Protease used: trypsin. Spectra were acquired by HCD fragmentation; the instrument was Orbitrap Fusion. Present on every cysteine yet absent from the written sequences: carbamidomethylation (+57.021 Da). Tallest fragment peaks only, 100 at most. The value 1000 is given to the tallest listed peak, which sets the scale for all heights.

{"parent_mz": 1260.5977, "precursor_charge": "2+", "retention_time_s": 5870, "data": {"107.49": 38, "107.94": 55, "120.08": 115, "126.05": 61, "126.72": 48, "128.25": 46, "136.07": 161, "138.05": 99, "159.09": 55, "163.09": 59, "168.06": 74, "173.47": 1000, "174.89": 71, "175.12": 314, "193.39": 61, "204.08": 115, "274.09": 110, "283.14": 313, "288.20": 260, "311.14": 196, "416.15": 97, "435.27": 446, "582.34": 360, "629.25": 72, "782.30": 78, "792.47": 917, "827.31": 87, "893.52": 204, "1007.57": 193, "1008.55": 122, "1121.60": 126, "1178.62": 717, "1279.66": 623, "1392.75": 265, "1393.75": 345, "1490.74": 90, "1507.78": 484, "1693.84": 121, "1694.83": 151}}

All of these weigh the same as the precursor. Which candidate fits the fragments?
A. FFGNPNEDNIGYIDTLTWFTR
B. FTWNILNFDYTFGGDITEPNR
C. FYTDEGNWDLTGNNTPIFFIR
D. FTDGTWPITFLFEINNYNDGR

Option C. Ion types: b and y; matched: 1 for A, 1 for B, 14 for C and 2 for D.

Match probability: 99%
Peak labels: 175.12 -> y1 | 288.20 -> y2 | 435.27 -> y3 | 582.34 -> y4 | 792.47 -> y6 | 893.52 -> y7 | 1007.57 -> y8 | 1121.60 -> y9 | 1178.62 -> y10 | 1279.66 -> y11 | 1392.75 -> y12 | 1507.78 -> y13 | 311.14 -> b2 | 827.31 -> b7 | 1490.74 -> y13-NH3 | 283.14 -> a2 | 120.08 -> F immonium | 136.07 -> Y immonium | 159.09 -> W immonium | 1393.75 -> y12 isotope